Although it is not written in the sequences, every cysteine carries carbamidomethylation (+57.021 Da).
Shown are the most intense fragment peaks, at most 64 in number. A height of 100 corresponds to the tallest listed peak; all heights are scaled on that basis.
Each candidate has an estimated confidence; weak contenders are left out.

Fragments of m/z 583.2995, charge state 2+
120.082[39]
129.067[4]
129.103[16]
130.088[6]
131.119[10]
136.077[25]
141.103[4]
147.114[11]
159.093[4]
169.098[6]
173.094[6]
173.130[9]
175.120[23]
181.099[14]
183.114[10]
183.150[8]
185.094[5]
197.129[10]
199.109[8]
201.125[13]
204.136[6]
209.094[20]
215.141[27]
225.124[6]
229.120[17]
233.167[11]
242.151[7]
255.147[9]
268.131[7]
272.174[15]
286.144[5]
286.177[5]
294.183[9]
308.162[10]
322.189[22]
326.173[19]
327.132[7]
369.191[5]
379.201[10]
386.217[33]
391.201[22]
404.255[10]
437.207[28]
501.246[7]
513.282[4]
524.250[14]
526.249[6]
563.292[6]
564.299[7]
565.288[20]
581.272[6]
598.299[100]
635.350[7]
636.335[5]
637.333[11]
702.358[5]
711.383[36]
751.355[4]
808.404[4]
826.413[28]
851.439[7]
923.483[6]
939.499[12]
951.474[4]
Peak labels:
mz,ion
175.120,y1 +R
272.174,y2 +P
386.217,y3 +N
501.246,y4 +D
598.299,y5 +P
711.383,y6 +L
826.413,y7 +D
939.499,y8 +L
255.147,y2-NH3
369.191,y3-NH3
581.272,y5-NH3
808.404,y7-H2O
209.094,b2-H2O
437.207,b4-H2O
199.109,a2
326.173,internal-PLD
327.132,internal-PDN
Peptide call: EPLDLPDNPR 0.90
Modified residues: none
Precursor error: +6.0 ppm
Share of listed intensity explained: 43%
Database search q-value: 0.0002
Organism: Homo sapiens
Neutral mass: 1164.584 Da
Residues the ladder does not order: E1-P2

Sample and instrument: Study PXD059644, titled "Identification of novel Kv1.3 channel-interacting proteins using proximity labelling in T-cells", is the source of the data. The sample analysed here came from Homo sapiens. Sample conditions: strain: Jurkat clone E6-1; material: cells; medium: RPMI-1640 with 10% FBS. Digestion was done with trypsin. Run on Q Exactive. Processing: isotope clusters collapsed and converted to charge 1; other peaks left as measured.